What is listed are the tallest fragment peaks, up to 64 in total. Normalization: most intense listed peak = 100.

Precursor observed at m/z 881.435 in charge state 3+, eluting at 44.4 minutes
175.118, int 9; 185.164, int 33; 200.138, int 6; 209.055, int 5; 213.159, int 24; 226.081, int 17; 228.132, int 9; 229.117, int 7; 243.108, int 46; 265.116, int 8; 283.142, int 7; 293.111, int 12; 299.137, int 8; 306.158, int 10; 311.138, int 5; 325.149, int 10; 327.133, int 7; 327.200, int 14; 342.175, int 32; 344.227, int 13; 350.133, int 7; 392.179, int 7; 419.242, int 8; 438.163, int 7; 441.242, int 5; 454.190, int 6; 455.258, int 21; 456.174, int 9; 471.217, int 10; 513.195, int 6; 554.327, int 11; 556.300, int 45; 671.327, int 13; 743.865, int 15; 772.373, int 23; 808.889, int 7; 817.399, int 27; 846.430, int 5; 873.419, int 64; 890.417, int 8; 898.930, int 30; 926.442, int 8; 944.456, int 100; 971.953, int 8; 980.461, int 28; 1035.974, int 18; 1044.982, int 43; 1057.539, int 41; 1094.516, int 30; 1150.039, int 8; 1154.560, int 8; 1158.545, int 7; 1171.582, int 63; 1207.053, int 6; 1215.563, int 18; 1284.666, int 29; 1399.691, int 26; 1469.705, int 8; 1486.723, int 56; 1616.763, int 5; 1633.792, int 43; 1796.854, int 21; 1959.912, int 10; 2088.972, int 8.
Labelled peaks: 175.118 y(1), 185.164 a(2), 200.138 internal QV-CO, 213.159 b(2), 228.132 internal QV, 229.117 internal VE, 243.108 internal NQ, 265.116 internal EY-CO, 283.142 internal YF-CO, 293.111 internal EY, 299.137 internal YY-CO, 306.158 y(2), 311.138 internal YF, 327.133 internal YY, 327.200 b(3), 342.175 internal VNQ, 350.133 internal FSD, 392.179 internal VEY, 419.242 y(3), 438.163 internal EYY-H2O, 441.242 internal VNQV, 455.258 b(4), 456.174 internal EYY, 471.217 internal NQVE, 513.195 internal YFSD, 554.327 b(5), 556.300 y(4), 671.327 y(5), 743.865 y(13)++, 772.373 y(6), 808.889 y(14)-NH3++, 817.399 y(14)++, 846.430 b(7), 873.419 y(7), 890.417 y(15)-NH3++, 898.930 y(15)++, 926.442 y(8)-H2O, 944.456 y(8), 971.953 y(16)-NH3++, 980.461 y(16)++, 1035.974 y(17)-H2O++, 1044.982 y(17)++, 1057.539 y(9), 1094.516 y(18)++, 1150.039 y(19)-NH3++, 1154.560 y(10)-NH3, 1158.545 y(19)++, 1171.582 y(10), 1207.053 y(20)-NH3++, 1215.563 y(20)++, 1284.666 y(11), 1399.691 y(12), 1469.705 y(13)-NH3, 1486.723 y(13), 1616.763 y(14)-NH3, 1633.792 y(14), 1796.854 y(15), 1959.912 y(16), 2088.972 y(17)
Proposed peptides:
  IVNQVEYYFSDLNLATTDHLMR	confident, 99%
PTMs: none
Elemental formula: C118H180N30O37S
Theoretical neutral mass: 2641.2846 Da

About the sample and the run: Material from Arabidopsis thaliana was analysed. enzyme=trypsin.